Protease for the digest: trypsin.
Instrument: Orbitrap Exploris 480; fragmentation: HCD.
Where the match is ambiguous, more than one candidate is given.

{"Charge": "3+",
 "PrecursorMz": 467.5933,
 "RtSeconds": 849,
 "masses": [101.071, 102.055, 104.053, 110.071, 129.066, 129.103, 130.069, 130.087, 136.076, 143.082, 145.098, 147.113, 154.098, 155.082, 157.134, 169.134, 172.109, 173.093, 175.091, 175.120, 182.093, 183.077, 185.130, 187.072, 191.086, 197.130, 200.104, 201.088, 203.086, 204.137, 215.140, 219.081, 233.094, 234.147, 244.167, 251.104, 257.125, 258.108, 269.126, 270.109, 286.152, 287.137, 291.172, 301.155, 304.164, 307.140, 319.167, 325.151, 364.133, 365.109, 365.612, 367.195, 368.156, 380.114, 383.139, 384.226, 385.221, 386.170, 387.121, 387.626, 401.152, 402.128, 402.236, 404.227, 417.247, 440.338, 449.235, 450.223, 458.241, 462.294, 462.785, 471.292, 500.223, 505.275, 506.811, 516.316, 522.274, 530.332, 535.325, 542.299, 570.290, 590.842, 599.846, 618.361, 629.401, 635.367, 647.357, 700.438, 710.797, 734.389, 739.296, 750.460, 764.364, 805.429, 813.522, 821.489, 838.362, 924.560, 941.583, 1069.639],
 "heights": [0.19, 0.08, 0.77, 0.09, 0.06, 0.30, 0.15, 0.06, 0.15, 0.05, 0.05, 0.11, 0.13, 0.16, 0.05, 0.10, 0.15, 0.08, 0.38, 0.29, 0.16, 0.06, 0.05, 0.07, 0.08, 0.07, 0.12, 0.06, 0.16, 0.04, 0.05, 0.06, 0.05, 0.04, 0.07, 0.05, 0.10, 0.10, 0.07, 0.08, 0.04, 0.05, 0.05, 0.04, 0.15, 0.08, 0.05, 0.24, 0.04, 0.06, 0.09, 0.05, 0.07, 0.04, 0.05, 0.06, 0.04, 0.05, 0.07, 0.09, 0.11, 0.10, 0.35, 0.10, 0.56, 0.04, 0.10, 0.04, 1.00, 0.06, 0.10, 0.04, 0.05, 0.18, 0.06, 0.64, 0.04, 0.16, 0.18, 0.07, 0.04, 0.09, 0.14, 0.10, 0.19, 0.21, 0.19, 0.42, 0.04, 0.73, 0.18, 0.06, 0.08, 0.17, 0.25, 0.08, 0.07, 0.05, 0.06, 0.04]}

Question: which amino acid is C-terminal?
Lysine [K].

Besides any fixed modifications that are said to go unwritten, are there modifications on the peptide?
No modifications to list.

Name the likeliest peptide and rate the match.
1) MAEGAQLAVKPSAK [0.99]

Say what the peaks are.
147.11 y1, 402.24 y4, 530.33 y5, 629.40 y6, 700.44 y7, 813.52 y8, 941.58 y9, 471.29 y9 2+, 506.81 y10 2+, 1069.64 y11, 535.33 y11 2+, 599.85 y12 2+, 635.37 y13 2+, 203.09 b2, 129.10 y1-H2O, 130.09 y1-NH3, 384.23 y4-H2O, 924.56 y9-NH3, 462.29 y9-H2O 2+, 462.79 y9-NH3 2+, 590.84 y12-H2O 2+, 175.09 a2, 257.13 internal GAQ, 258.11 internal AEG, 386.17 internal EGAQ, 101.07 Q immonium, 102.06 E immonium, 104.05 M immonium

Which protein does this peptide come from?
5,10-methylenetetrahydromethanopterin reductase (mer, Q6M159, Methanococcus maripaludis), residues 130 to 143.

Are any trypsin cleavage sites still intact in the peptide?
There are none.

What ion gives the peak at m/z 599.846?
Identity of m/z 599.846: y12 2+ - the last 12 residues (EGAQLAVKPSAK), charge 2+.